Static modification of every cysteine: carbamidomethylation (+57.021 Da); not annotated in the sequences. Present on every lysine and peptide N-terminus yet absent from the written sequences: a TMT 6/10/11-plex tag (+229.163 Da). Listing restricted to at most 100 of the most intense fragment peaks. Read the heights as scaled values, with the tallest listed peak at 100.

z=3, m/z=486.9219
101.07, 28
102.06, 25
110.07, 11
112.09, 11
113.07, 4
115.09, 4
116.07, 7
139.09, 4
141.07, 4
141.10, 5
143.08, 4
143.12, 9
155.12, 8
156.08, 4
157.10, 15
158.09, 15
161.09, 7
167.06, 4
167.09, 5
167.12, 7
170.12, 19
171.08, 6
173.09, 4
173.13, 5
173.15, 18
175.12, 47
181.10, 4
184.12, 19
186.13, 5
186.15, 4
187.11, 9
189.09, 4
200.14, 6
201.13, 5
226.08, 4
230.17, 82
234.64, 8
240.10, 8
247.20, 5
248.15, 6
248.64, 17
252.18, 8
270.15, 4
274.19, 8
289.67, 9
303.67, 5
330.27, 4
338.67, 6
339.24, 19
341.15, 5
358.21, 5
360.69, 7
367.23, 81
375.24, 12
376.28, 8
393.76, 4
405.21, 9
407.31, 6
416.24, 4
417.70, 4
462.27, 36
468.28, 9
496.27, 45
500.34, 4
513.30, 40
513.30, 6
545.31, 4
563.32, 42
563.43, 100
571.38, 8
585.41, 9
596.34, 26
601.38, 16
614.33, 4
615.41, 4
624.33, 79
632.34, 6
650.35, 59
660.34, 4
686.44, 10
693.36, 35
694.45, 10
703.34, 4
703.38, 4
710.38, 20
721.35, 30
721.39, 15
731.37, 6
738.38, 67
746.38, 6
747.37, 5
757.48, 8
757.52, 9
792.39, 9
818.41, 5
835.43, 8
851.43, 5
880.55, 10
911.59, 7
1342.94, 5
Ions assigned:
intact tag	230.17
b1	367.23
b3	624.33
b4	738.38
y6	650.35
y1	175.12
b2	496.27
y5	563.32
y4	462.27
b4-NH3	721.35
imm(Q)	101.07
a3	596.34
imm(E)	102.06
a4	710.38
a1	339.24
b1++	184.12
b2++	248.64
y1-NH3	158.09
y7	721.39
y3	375.24
imm(R-NH3)	112.09
imm(H)	110.07
b5-NH3	792.39
b5++	405.21
a2	468.28
y8	835.43
y2	274.19
internal-ST-CO	161.09
b4-H2O++	360.69
internal-ST-H2O	171.08
y6-H2O	632.34
internal-TV-CO	173.13
y8-NH3	818.41
y3-NH3	358.21
b3-H2O++	303.67
internal-TV	201.13
y5-H2O	545.31
y7-H2O	703.38
internal-ST	189.09
Candidate: HEQNASTSTVR 99%
Mods: only the fixed ones | Molecular formula: C56[13C]4H100N19[15N]O22 | Monoisotopic mass: 1457.7426 Da | Precursor mass error: +0.9 ppm | Matched intensity: 61% | Backbone bonds with an ion: 10 of 10 | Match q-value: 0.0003 | From protein: Citrate synthase (cisY, Q0K8G2) | Protein positions: 234-244 | Peptide ends: one end was not made by the enzyme | Residues the ladder does not order: none

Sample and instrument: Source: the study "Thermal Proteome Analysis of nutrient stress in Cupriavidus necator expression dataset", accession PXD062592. The sample was taken from Cupriavidus necator H16. Experimental condition: strain: H16; material: cells. The digesting enzyme was trypsin. Instrument: Q Exactive. Fragment peaks have been charge-reduced to 1+ wherever their charge could be determined.